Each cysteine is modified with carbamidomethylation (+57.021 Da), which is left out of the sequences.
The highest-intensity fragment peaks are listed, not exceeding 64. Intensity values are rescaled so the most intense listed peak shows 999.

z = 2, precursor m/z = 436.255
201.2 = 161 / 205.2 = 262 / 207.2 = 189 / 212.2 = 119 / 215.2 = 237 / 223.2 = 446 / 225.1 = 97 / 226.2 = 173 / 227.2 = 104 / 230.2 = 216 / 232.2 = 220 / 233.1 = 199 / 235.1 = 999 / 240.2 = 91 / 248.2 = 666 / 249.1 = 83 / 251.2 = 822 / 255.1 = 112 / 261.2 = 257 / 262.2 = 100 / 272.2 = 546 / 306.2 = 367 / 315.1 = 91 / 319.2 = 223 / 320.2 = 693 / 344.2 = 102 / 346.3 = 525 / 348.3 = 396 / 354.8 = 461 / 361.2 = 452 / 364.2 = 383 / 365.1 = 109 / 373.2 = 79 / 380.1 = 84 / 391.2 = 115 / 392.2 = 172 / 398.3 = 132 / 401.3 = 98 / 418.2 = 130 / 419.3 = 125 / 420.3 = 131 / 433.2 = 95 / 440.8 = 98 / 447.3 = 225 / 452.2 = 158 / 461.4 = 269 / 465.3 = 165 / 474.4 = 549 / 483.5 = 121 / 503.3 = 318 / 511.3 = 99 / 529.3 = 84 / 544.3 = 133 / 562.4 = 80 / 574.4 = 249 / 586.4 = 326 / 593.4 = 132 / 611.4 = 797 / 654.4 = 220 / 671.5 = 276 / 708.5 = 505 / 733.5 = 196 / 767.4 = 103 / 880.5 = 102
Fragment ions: y5 (611.4); y2 (248.2); y4 (474.4); y6 (708.5); y6^2+ (354.8); y3 (361.2); y5^2+ (306.2); b2 (261.2); y2-H2O (230.2); b3 (398.3); y5-H2O (593.4); y3-NH3 (344.2); b4 (511.3)
Candidate: YPHLITK [0.99]
Mods: none | Matched intensity: 29% | Source protein: Helicase ARIP4 (RAD54L2, Q9Y4B4) | Position in protein: 937-943 | Observed mass: 870.495 Da

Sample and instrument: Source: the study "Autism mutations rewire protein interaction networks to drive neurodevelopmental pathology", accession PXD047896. Sample: Homo sapiens. Recorded for this sample: method: Orbitrap Fusion Lumos, label-free. The digestion used trypsin. Peptide fragmentation: HCD. Fragments were measured at unit resolution, so match them within 0.5 m/z.